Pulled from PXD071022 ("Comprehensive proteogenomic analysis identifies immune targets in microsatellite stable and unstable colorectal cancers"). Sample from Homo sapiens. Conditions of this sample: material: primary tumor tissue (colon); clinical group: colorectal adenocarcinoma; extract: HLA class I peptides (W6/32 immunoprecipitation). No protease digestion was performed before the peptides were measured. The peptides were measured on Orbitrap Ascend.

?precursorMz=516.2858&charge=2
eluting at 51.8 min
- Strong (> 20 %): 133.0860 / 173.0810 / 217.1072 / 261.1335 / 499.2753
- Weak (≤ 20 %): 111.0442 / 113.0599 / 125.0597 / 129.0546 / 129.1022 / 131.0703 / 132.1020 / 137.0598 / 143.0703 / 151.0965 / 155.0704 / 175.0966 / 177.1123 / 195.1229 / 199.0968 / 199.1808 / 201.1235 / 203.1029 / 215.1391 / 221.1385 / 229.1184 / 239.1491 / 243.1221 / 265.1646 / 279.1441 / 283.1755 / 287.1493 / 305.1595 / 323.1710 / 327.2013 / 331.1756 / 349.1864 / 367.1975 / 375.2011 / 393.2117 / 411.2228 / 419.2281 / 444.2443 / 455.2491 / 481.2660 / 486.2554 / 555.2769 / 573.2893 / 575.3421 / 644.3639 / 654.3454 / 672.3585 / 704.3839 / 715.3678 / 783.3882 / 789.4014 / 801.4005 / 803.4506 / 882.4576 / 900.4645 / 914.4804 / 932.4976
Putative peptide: VEVEKESVL - strong
Theoretical neutral mass: 1030.5546 Da
Precursor mass error: +2.3 ppm
Intensity explained: 11%
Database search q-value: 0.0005
Protein match: Carnosine N-methyltransferase (CARNMT1, Q8N4J0)
Residues: 375-383
Organism: Homo sapiens
Neutral mass: 1030.557 Da
Stretches of unproven order: K5-S7
Labelled peaks: 132.1020 y1, 575.3421 y5, 704.3839 y6, 803.4506 y7, 932.4976 y8, 229.1184 b2, 801.4005 b7, 900.4645 b8, 914.4804 y8-H2O, 783.3882 b7-H2O, 882.4576 b8-H2O, 201.1235 a2